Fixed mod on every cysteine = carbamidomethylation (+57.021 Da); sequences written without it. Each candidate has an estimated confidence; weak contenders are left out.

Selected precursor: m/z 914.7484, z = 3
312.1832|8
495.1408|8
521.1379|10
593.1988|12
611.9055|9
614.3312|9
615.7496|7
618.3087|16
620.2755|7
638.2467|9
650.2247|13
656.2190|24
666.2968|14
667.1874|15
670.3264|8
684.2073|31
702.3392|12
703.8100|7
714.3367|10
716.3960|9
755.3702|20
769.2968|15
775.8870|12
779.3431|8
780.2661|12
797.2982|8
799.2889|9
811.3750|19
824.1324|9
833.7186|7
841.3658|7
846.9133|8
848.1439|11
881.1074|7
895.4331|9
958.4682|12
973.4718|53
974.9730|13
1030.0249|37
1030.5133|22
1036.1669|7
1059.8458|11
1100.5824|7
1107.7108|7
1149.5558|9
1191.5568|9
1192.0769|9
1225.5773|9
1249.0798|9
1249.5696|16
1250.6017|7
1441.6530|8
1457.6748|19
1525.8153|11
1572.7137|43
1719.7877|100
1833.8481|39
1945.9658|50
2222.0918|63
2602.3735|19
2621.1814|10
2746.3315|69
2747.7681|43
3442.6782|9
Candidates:
1. MNDCYILLFDQDTNMLHSIQDR, 90%
Mods: only the fixed ones
Molecular formula: C116H180N32O39S3
Mass error: -0.5 ppm
Matched intensity: 48%
Bond coverage: 10 of 21
Residues the ladder does not order: M1-N2, Q11-L16, S18-R22
Identified fragments: 521.1379 b4, 618.3087 y5, 656.2190 a5, 667.1874 b5-NH3, 684.2073 b5, 755.3702 y6, 769.2968 a6, 780.2661 b6-NH3, 797.2982 b6, 973.4718 y16²⁺, 1030.0249 y17²⁺, 1191.5568 y19²⁺, 1249.0798 y20²⁺, 1457.6748 y12, 1572.7137 y13, 1719.7877 y14, 1945.9658 y16, 2222.0918 y18

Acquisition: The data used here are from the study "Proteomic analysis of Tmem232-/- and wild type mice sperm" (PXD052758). The sample under study is from Mus musculus. Experimental condition: material: sperm from caudal epididymis; time: 8 weeks old; multiplexed genotypes: Tmem232 knockout and wild type. Protein digestion was performed with trypsin. The instrument in this experiment was timsTOF Pro. These are deconvoluted peaks, so an ion of higher charge, the precursor included, can appear at its 1+ m/z.